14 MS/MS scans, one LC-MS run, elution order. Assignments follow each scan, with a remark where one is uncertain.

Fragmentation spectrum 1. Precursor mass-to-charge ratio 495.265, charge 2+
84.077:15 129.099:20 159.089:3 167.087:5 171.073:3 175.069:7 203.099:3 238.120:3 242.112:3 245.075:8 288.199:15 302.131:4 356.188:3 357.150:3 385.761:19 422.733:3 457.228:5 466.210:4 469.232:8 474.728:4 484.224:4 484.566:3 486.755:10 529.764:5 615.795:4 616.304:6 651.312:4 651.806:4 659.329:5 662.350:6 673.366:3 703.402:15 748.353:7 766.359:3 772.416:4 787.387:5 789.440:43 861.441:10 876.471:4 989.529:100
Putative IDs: no confident match

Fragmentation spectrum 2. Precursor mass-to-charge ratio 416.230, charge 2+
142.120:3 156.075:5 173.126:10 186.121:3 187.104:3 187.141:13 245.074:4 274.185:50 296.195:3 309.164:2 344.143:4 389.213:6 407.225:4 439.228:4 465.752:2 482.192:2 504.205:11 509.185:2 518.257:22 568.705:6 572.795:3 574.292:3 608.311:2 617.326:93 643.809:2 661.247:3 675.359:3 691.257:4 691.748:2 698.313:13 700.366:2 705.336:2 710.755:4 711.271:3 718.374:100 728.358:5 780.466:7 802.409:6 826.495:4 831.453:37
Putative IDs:
#1 ITVEDVR (90%)
PTMs: none | Calculated mass: 830.4498 Da | Matched intensity: 74% | Bonds covered: 5 of 6
Peak labels: {"y6": 718.374, "y5": 617.326, "y2": 274.185, "prec": 831.453, "y4": 518.257, "a2": 187.141, "y3": 389.213, "int(VED)": 344.143, "prec-18^2": 407.225, "int(ED)": 245.074, "b3-18": 296.195, "y6-18": 700.366, "y5^2": 309.164}

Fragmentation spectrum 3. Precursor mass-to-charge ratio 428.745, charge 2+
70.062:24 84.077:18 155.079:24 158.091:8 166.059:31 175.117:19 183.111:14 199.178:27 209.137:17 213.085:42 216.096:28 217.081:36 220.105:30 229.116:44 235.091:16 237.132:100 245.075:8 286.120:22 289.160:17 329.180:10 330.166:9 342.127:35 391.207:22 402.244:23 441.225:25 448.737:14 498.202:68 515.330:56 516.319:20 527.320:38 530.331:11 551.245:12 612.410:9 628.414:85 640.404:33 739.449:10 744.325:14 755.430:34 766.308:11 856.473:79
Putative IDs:
#1 DPKVLER (40%)
#2 another sequence or form (60%)
Peak labels: {"b2": 213.085, "y4": 516.319, "y1": 175.117, "y1-17": 158.091}

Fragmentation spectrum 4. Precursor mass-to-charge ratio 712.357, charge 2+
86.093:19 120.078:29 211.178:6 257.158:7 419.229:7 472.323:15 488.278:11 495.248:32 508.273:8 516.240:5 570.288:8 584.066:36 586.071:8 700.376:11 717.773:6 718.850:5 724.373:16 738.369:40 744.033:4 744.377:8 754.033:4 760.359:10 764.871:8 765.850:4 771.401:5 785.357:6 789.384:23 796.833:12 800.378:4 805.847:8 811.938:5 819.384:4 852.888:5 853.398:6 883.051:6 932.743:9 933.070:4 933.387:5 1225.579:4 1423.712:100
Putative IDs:
#1 EEALKDYSEAIR (60%)
#2 another sequence or form (40%)
Peak labels: {"prec": 1423.712, "y6": 738.369, "y4": 488.278, "y7": 853.398}

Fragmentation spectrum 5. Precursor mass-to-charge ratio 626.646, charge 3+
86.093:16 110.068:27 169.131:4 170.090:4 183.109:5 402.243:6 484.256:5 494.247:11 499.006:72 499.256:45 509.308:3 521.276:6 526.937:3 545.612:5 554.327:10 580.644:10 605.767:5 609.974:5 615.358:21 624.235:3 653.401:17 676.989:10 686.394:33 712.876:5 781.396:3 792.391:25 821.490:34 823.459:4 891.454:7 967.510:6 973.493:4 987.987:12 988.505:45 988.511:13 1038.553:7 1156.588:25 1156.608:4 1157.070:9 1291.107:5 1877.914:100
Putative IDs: none found

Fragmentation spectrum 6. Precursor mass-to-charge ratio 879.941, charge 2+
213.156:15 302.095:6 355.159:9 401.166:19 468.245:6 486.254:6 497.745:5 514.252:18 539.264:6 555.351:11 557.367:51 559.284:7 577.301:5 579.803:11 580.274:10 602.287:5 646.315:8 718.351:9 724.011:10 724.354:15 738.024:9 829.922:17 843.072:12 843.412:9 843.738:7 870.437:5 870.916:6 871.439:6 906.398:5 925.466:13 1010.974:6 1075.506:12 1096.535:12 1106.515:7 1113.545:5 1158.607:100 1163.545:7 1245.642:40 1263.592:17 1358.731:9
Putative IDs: unidentified

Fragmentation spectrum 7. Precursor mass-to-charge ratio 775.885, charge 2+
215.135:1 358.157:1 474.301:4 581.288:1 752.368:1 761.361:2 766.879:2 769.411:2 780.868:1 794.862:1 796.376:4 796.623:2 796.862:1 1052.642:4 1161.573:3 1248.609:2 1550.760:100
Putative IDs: no peptide assigned

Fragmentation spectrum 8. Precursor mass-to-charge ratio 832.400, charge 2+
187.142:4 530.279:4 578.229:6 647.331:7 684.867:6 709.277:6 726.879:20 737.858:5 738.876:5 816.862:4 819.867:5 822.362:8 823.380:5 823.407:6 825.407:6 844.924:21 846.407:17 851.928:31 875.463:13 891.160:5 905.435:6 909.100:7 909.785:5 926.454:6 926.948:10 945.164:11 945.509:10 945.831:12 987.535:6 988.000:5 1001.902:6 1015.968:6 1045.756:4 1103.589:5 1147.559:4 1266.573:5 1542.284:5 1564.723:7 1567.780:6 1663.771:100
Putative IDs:
#1 GIDIENSIIMENC(+57.02)R (60%)
#2 another sequence or form (40%)
Peak labels: {"prec": 1663.771, "y6": 822.362, "y5": 709.277, "b8-17": 825.407, "y4": 578.229, "prec-18^2": 823.380}

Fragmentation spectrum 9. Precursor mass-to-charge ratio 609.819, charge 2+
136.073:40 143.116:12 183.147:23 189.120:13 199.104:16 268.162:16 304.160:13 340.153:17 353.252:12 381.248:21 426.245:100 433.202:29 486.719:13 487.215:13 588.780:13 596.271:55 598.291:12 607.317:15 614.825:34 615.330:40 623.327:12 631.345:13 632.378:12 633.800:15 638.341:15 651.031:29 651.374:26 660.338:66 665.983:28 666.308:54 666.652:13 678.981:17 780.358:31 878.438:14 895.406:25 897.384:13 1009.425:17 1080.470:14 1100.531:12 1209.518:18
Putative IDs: no reliable match

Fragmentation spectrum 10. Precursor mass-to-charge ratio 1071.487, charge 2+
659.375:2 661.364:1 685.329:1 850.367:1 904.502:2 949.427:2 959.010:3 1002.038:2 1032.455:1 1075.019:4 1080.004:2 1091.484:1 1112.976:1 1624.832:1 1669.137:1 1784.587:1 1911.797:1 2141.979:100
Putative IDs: not identified

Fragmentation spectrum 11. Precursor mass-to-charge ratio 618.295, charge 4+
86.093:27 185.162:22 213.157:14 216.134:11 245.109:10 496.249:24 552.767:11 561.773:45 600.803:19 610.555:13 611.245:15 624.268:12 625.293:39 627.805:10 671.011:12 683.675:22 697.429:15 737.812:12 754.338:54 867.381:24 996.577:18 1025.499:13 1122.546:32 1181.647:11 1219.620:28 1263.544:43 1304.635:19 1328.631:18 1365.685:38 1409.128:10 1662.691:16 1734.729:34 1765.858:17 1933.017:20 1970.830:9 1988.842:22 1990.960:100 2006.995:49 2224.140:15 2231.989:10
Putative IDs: not identified

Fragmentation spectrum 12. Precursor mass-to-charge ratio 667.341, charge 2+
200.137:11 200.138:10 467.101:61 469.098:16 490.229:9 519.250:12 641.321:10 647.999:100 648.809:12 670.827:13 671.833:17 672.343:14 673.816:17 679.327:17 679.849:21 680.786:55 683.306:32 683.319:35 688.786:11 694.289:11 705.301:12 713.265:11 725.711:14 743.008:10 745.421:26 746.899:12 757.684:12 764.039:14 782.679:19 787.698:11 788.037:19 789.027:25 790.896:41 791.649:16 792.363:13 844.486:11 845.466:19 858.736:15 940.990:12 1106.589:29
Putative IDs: unknown

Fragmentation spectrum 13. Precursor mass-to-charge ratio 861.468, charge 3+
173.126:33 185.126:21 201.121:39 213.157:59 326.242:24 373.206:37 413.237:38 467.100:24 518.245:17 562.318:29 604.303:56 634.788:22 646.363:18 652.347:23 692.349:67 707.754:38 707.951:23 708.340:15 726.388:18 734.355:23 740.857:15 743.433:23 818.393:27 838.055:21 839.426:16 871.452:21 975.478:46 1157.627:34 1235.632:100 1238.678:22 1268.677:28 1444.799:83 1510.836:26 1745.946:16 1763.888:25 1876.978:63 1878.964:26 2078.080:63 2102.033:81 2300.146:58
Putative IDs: not identified

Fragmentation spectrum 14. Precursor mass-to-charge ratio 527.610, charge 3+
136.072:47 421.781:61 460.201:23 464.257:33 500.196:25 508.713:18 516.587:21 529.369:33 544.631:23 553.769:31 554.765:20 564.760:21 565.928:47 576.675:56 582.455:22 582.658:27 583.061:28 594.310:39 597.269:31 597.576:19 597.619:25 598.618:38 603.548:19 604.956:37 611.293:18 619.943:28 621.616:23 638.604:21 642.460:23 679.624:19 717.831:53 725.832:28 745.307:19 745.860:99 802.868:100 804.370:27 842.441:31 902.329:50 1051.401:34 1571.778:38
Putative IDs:
#1 EKIDYLMELIDAK (45%)
#2 another sequence or form (55%)
Peak labels: nothing assigned

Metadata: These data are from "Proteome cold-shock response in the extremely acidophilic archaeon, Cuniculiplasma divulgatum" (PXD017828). The sample was obtained from Cuniculiplasma divulgatum. Recorded for this sample: strain: S5 (JCM 30642T); material: cells; medium: modified DSMZ medium 88. Cleaved with trypsin.